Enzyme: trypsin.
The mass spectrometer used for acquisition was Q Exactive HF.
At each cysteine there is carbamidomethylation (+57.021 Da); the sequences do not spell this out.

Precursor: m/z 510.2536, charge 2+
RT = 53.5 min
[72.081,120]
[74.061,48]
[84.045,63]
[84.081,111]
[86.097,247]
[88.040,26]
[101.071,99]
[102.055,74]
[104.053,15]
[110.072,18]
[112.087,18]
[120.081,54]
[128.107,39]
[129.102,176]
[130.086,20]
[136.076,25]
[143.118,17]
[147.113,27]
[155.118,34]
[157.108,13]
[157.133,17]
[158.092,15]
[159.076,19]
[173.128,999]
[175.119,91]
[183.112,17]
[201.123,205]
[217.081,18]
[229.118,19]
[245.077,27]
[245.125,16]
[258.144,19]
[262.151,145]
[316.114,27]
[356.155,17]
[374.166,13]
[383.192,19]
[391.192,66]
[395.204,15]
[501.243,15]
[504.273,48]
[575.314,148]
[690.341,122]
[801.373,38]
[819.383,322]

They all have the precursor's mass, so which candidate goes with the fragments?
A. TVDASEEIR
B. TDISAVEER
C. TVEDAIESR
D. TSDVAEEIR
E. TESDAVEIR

Answer: C

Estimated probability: 0.99
Peaks accounted for: 72.081 is imm. V | 74.061 is a1 | 84.045 is imm. E-H2O | 86.097 is imm. L/I | 88.040 is imm. D | 102.055 is imm. E | 112.087 is imm. R-NH3 | 157.108 is y1-H2O | 158.092 is y1-NH3 | 173.128 is a2 | 175.119 is y1 | 183.112 is b2-H2O | 201.123 is b2 | 217.081 is internal ES | 229.118 is internal VE | 245.077 is internal ED | 245.125 is y2-NH3 | 262.151 is y2 | 316.114 is internal EDA | 374.166 is y3-NH3 | 391.192 is y3 | 501.243 is parent-H2O++ | 504.273 is y4 | 575.314 is y5 | 690.341 is y6 | 801.373 is y7-H2O | 819.383 is y7